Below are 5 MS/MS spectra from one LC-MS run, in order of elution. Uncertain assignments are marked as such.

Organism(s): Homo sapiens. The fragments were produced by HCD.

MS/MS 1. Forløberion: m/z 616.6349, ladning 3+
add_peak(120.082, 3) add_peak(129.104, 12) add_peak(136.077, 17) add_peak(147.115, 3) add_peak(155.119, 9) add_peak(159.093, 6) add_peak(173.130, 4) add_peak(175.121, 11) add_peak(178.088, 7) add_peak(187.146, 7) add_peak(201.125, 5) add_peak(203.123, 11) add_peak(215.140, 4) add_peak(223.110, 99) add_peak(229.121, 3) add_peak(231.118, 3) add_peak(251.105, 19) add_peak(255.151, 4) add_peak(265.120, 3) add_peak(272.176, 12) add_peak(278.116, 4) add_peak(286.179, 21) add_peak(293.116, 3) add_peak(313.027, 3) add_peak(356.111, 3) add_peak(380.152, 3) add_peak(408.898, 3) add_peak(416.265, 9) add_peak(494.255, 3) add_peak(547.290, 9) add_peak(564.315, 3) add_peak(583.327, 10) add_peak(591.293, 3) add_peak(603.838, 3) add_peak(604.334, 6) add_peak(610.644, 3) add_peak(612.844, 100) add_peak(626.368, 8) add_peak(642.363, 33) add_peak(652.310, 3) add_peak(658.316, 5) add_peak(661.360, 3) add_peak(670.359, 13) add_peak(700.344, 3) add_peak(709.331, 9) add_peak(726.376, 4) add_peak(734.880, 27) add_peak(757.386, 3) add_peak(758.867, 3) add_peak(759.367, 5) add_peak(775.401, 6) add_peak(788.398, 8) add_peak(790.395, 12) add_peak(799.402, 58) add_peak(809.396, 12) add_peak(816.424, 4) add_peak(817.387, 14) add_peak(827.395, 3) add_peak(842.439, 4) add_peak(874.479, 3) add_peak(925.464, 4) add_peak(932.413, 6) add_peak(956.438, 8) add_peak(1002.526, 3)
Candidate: SYEQ[Deamidated]DPTLRDPEAVAR
Estimated probability: 99%
Could also be: none
Formula: C78H122N22O30; Monoisotopic mass: 1846.8697 Da; Precursor error: +7.1 ppm; Measured neutral mass: 1846.883 Da
Fragment ions:
add_peak(120.082, 3) [?] add_peak(129.104, 12) [?] add_peak(136.077, 17) [immonium Y] add_peak(147.115, 3) [?] add_peak(155.119, 9) [?] add_peak(159.093, 6) [?] add_peak(173.130, 4) [?] add_peak(175.121, 11) [y1] add_peak(178.088, 7) [?] add_peak(187.146, 7) [internal TL-CO] add_peak(201.125, 5) [?] add_peak(203.123, 11) [?] add_peak(215.140, 4) [internal TL] add_peak(223.110, 99) [a2] add_peak(229.121, 3) [?] add_peak(231.118, 3) [?] add_peak(251.105, 19) [b2] add_peak(255.151, 4) [?] add_peak(265.120, 3) [internal YE-CO] add_peak(272.176, 12) [?] add_peak(278.116, 4) [?] add_peak(286.179, 21) [?] add_peak(293.116, 3) [internal YE] add_peak(313.027, 3) [?] add_peak(356.111, 3) [?] add_peak(380.152, 3) [b3] add_peak(408.898, 3) [?] add_peak(416.265, 9) [y4] add_peak(494.255, 3) [?] add_peak(547.290, 9) [?] add_peak(564.315, 3) [y10++] add_peak(583.327, 10) [internal PTLRD] add_peak(591.293, 3) [?] add_peak(603.838, 3) [y11-H2O++] add_peak(604.334, 6) [y11-NH3++] add_peak(610.644, 3) [?] add_peak(612.844, 100) [y11++] add_peak(626.368, 8) [?] add_peak(642.363, 33) [y6] add_peak(652.310, 3) [?] add_peak(658.316, 5) [?] add_peak(661.360, 3) [?] add_peak(670.359, 13) [y12++] add_peak(700.344, 3) [?] add_peak(709.331, 9) [?] add_peak(726.376, 4) [?] add_peak(734.880, 27) [y13++] add_peak(757.386, 3) [y7] add_peak(758.867, 3) [?] add_peak(759.367, 5) [?] add_peak(775.401, 6) [?] add_peak(788.398, 8) [?] add_peak(790.395, 12) [y14-H2O++] add_peak(799.402, 58) [y14++] add_peak(809.396, 12) [?] add_peak(816.424, 4) [?] add_peak(817.387, 14) [?] add_peak(827.395, 3) [?] add_peak(842.439, 4) [?] add_peak(874.479, 3) [?] add_peak(925.464, 4) [?] add_peak(932.413, 6) [?] add_peak(956.438, 8) [?] add_peak(1002.526, 3) [?]

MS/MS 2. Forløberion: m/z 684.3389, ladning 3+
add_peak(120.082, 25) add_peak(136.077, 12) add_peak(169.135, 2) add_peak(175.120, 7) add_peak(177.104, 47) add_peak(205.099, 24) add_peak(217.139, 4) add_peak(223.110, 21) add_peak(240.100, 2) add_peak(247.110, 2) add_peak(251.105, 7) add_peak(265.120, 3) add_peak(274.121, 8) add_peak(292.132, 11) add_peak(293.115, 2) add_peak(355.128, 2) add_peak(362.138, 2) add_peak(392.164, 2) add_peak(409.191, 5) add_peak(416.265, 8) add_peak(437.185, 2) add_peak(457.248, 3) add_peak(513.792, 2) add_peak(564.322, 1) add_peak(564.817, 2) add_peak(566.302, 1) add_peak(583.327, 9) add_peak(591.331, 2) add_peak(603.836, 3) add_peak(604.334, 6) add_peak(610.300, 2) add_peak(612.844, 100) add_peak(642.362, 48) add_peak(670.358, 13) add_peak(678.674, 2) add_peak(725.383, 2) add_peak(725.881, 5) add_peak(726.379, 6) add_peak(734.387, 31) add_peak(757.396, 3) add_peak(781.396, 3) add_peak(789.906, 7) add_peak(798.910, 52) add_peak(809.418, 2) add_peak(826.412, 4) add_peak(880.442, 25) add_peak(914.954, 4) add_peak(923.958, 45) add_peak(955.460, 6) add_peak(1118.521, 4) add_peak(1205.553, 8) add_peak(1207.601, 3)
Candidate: GFSYEQDPTLRDPEAVAR
Estimated probability: 99%
Could also be: none
Formula: C89H135N25O31; Monoisotopic mass: 2049.9756 Da; Precursor error: +9.4 ppm; Measured neutral mass: 2049.995 Da
Fragment ions:
add_peak(120.082, 25) [immonium F] add_peak(136.077, 12) [immonium Y] add_peak(169.135, 2) [?] add_peak(175.120, 7) [y1] add_peak(177.104, 47) [a2] add_peak(205.099, 24) [b2] add_peak(217.139, 4) [?] add_peak(223.110, 21) [internal SY-CO] add_peak(240.100, 2) [?] add_peak(247.110, 2) [?] add_peak(251.105, 7) [internal SY] add_peak(265.120, 3) [internal YE-CO] add_peak(274.121, 8) [b3-H2O] add_peak(292.132, 11) [b3] add_peak(293.115, 2) [internal YE] add_peak(355.128, 2) [?] add_peak(362.138, 2) [?] add_peak(392.164, 2) [?] add_peak(409.191, 5) [?] add_peak(416.265, 8) [y4] add_peak(437.185, 2) [b4-H2O] add_peak(457.248, 3) [y8++] add_peak(513.792, 2) [y9++] add_peak(564.322, 1) [y10++] add_peak(564.817, 2) [?] add_peak(566.302, 1) [?] add_peak(583.327, 9) [internal PTLRD] add_peak(591.331, 2) [?] add_peak(603.836, 3) [y11-H2O++] add_peak(604.334, 6) [y11-NH3++] add_peak(610.300, 2) [?] add_peak(612.844, 100) [y11++] add_peak(642.362, 48) [y6] add_peak(670.358, 13) [y12++] add_peak(678.674, 2) [?] add_peak(725.383, 2) [y13-H2O++] add_peak(725.881, 5) [y13-NH3++] add_peak(726.379, 6) [y13-NH3++ isotope] add_peak(734.387, 31) [y13++] add_peak(757.396, 3) [y7] add_peak(781.396, 3) [?] add_peak(789.906, 7) [y14-H2O++] add_peak(798.910, 52) [y14++] add_peak(809.418, 2) [?] add_peak(826.412, 4) [?] add_peak(880.442, 25) [y15++] add_peak(914.954, 4) [y16-H2O++] add_peak(923.958, 45) [y16++] add_peak(955.460, 6) [?] add_peak(1118.521, 4) [?] add_peak(1205.553, 8) [?] add_peak(1207.601, 3) [?]

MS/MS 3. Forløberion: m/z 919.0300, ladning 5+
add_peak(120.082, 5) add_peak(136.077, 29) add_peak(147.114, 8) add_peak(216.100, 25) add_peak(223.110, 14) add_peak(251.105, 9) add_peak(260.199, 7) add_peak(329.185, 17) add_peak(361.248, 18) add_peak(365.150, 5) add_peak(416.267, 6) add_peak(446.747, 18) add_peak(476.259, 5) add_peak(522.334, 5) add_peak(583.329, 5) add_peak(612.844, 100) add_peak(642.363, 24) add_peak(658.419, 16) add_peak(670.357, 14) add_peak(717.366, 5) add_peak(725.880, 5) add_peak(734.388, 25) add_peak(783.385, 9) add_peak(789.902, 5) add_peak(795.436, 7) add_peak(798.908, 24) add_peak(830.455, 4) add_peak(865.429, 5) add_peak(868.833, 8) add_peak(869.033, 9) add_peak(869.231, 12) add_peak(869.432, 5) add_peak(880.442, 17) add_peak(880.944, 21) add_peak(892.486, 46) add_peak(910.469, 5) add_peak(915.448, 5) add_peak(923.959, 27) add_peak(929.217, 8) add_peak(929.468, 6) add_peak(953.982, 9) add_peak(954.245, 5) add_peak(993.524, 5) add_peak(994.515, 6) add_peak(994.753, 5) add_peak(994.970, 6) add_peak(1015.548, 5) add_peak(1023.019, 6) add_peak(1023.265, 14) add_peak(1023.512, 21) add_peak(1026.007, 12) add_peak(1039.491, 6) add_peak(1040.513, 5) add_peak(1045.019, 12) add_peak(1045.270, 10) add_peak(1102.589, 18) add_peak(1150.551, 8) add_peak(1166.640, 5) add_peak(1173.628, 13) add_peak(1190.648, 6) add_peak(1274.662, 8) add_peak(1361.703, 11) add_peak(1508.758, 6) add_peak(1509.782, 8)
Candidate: [Carbamyl]-PSTTMETQFPVSEGKVDPYRSC[Carbamidomethyl]GFSYEQDPTLRDPEAVAR
Estimated probability: 60%
Could also be: none
Measured neutral mass: 4590.114 Da
Fragment ions:
add_peak(120.082, 5) [immonium F] add_peak(136.077, 29) [immonium Y] add_peak(147.114, 8) [?] add_peak(216.100, 25) [?] add_peak(223.110, 14) [?] add_peak(251.105, 9) [?] add_peak(260.199, 7) [?] add_peak(329.185, 17) [?] add_peak(361.248, 18) [?] add_peak(365.150, 5) [?] add_peak(416.267, 6) [y4] add_peak(446.747, 18) [?] add_peak(476.259, 5) [?] add_peak(522.334, 5) [?] add_peak(583.329, 5) [internal PTLRD] add_peak(612.844, 100) [y11++] add_peak(642.363, 24) [y6] add_peak(658.419, 16) [?] add_peak(670.357, 14) [y12++] add_peak(717.366, 5) [?] add_peak(725.880, 5) [y13-NH3++] add_peak(734.388, 25) [y13++] add_peak(783.385, 9) [?] add_peak(789.902, 5) [y14-H2O++] add_peak(795.436, 7) [?] add_peak(798.908, 24) [y14++] add_peak(830.455, 4) [?] add_peak(865.429, 5) [?] add_peak(868.833, 8) [?] add_peak(869.033, 9) [?] add_peak(869.231, 12) [?] add_peak(869.432, 5) [?] add_peak(880.442, 17) [y15++] add_peak(880.944, 21) [y15++ isotope] add_peak(892.486, 46) [?] add_peak(910.469, 5) [?] add_peak(915.448, 5) [y16-NH3++] add_peak(923.959, 27) [y16++] add_peak(929.217, 8) [?] add_peak(929.468, 6) [?] add_peak(953.982, 9) [?] add_peak(954.245, 5) [?] add_peak(993.524, 5) [?] add_peak(994.515, 6) [?] add_peak(994.753, 5) [?] add_peak(994.970, 6) [?] add_peak(1015.548, 5) [?] add_peak(1023.019, 6) [?] add_peak(1023.265, 14) [?] add_peak(1023.512, 21) [?] add_peak(1026.007, 12) [y18++] add_peak(1039.491, 6) [?] add_peak(1040.513, 5) [?] add_peak(1045.019, 12) [?] add_peak(1045.270, 10) [?] add_peak(1102.589, 18) [?] add_peak(1150.551, 8) [?] add_peak(1166.640, 5) [?] add_peak(1173.628, 13) [?] add_peak(1190.648, 6) [?] add_peak(1274.662, 8) [?] add_peak(1361.703, 11) [?] add_peak(1508.758, 6) [?] add_peak(1509.782, 8) [?]

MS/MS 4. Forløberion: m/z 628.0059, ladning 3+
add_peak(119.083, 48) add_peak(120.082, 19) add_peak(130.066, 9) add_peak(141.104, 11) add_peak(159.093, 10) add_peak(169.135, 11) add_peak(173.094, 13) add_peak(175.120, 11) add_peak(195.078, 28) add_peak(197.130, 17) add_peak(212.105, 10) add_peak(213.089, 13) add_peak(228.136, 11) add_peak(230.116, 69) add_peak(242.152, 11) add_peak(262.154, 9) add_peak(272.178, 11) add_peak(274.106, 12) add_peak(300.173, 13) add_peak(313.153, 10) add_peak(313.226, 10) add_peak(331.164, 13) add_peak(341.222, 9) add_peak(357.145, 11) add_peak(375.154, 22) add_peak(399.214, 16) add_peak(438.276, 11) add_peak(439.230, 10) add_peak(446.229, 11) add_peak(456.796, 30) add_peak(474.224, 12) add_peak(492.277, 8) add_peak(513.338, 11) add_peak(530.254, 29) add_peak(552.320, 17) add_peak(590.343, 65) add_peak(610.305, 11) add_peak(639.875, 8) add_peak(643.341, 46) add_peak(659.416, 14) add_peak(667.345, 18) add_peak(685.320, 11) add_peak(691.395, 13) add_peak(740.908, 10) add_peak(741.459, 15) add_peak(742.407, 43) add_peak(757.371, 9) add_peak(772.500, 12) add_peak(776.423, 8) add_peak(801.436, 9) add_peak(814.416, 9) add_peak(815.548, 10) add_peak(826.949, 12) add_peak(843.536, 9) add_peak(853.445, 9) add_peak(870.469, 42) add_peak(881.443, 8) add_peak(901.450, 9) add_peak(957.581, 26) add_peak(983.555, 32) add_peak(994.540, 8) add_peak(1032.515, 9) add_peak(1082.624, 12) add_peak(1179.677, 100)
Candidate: TQTASDVPVLQVIMHSR
Estimated probability: 99%
Could also be: none
Formula: C80H136N24O26S; Monoisotopic mass: 1880.9778 Da; Precursor error: +9.6 ppm; Measured neutral mass: 1880.996 Da
Fragment ions:
add_peak(119.083, 48) [?] add_peak(120.082, 19) [?] add_peak(130.066, 9) [?] add_peak(141.104, 11) [?] add_peak(159.093, 10) [?] add_peak(169.135, 11) [internal VP-CO] add_peak(173.094, 13) [internal TA] add_peak(175.120, 11) [y1] add_peak(195.078, 28) [?] add_peak(197.130, 17) [internal VP] add_peak(212.105, 10) [b2-H2O] add_peak(213.089, 13) [b2-NH3] add_peak(228.136, 11) [internal QV] add_peak(230.116, 69) [b2] add_peak(242.152, 11) [internal LQ] add_peak(262.154, 9) [y2] add_peak(272.178, 11) [?] add_peak(274.106, 12) [internal ASD] add_peak(300.173, 13) [?] add_peak(313.153, 10) [b3-H2O] add_peak(313.226, 10) [?] add_peak(331.164, 13) [b3] add_peak(341.222, 9) [internal VLQ] add_peak(357.145, 11) [?] add_peak(375.154, 22) [internal TASD] add_peak(399.214, 16) [y3] add_peak(438.276, 11) [internal PVLQ] add_peak(439.230, 10) [?] add_peak(446.229, 11) [?] add_peak(456.796, 30) [?] add_peak(474.224, 12) [?] add_peak(492.277, 8) [y8++] add_peak(513.338, 11) [?] add_peak(530.254, 29) [y4] add_peak(552.320, 17) [?] add_peak(590.343, 65) [y10++] add_peak(610.305, 11) [?] add_peak(639.875, 8) [y11++] add_peak(643.341, 46) [y5] add_peak(659.416, 14) [?] add_peak(667.345, 18) [?] add_peak(685.320, 11) [b7-H2O] add_peak(691.395, 13) [?] add_peak(740.908, 10) [y13++] add_peak(741.459, 15) [?] add_peak(742.407, 43) [y6] add_peak(757.371, 9) [?] add_peak(772.500, 12) [?] add_peak(776.423, 8) [y14++] add_peak(801.436, 9) [?] add_peak(814.416, 9) [?] add_peak(815.548, 10) [?] add_peak(826.949, 12) [y15++] add_peak(843.536, 9) [?] add_peak(853.445, 9) [y7-NH3] add_peak(870.469, 42) [y7] add_peak(881.443, 8) [b9-H2O] add_peak(901.450, 9) [?] add_peak(957.581, 26) [?] add_peak(983.555, 32) [y8] add_peak(994.540, 8) [?] add_peak(1032.515, 9) [?] add_peak(1082.624, 12) [y9] add_peak(1179.677, 100) [y10]

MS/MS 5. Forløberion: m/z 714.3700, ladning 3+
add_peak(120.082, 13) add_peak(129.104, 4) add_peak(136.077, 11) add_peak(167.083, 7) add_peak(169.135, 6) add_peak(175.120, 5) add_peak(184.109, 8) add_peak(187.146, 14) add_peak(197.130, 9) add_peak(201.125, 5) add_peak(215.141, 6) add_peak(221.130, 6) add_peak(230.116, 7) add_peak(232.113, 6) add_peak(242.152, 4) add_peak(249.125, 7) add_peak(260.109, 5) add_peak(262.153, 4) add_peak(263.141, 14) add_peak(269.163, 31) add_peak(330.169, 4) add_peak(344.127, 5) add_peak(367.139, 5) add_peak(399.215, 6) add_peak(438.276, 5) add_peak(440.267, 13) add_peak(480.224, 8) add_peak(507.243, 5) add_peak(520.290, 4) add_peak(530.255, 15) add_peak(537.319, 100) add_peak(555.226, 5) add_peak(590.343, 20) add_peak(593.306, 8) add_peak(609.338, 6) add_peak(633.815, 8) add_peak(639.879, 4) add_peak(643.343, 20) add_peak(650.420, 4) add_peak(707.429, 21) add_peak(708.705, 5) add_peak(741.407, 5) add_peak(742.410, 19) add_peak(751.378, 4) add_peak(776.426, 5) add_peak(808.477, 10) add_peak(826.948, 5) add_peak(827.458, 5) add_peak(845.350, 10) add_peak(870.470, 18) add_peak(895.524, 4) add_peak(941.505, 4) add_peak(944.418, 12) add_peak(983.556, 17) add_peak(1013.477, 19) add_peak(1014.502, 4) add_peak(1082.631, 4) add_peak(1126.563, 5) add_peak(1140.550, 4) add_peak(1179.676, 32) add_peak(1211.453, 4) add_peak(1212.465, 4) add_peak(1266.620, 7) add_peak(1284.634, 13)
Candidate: QMTQTASDVPVLQVIMHSR
Estimated probability: 99%
Could also be: none
Formula: C90H153N27O29S2; Monoisotopic mass: 2140.0769 Da; Precursor error: +5.3 ppm; Measured neutral mass: 2140.088 Da
Fragment ions:
add_peak(120.082, 13) [?] add_peak(129.104, 4) [?] add_peak(136.077, 11) [?] add_peak(167.083, 7) [?] add_peak(169.135, 6) [?] add_peak(175.120, 5) [y1] add_peak(184.109, 8) [?] add_peak(187.146, 14) [?] add_peak(197.130, 9) [?] add_peak(201.125, 5) [?] add_peak(215.141, 6) [?] add_peak(221.130, 6) [?] add_peak(230.116, 7) [?] add_peak(232.113, 6) [a2] add_peak(242.152, 4) [?] add_peak(249.125, 7) [?] add_peak(260.109, 5) [b2] add_peak(262.153, 4) [y2] add_peak(263.141, 14) [?] add_peak(269.163, 31) [?] add_peak(330.169, 4) [?] add_peak(344.127, 5) [b3-NH3] add_peak(367.139, 5) [?] add_peak(399.215, 6) [y3] add_peak(438.276, 5) [internal PVLQ] add_peak(440.267, 13) [?] add_peak(480.224, 8) [?] add_peak(507.243, 5) [?] add_peak(520.290, 4) [?] add_peak(530.255, 15) [y4] add_peak(537.319, 100) [?] add_peak(555.226, 5) [?] add_peak(590.343, 20) [y10++] add_peak(593.306, 8) [?] add_peak(609.338, 6) [?] add_peak(633.815, 8) [?] add_peak(639.879, 4) [y11++] add_peak(643.343, 20) [y5] add_peak(650.420, 4) [?] add_peak(707.429, 21) [?] add_peak(708.705, 5) [?] add_peak(741.407, 5) [?] add_peak(742.410, 19) [y6] add_peak(751.378, 4) [?] add_peak(776.426, 5) [y14++] add_peak(808.477, 10) [?] add_peak(826.948, 5) [y15++] add_peak(827.458, 5) [?] add_peak(845.350, 10) [b8-H2O] add_peak(870.470, 18) [y7] add_peak(895.524, 4) [?] add_peak(941.505, 4) [y17++] add_peak(944.418, 12) [b9-H2O] add_peak(983.556, 17) [y8] add_peak(1013.477, 19) [?] add_peak(1014.502, 4) [?] add_peak(1082.631, 4) [y9] add_peak(1126.563, 5) [?] add_peak(1140.550, 4) [b11-H2O] add_peak(1179.676, 32) [y10] add_peak(1211.453, 4) [?] add_peak(1212.465, 4) [?] add_peak(1266.620, 7) [?] add_peak(1284.634, 13) [?]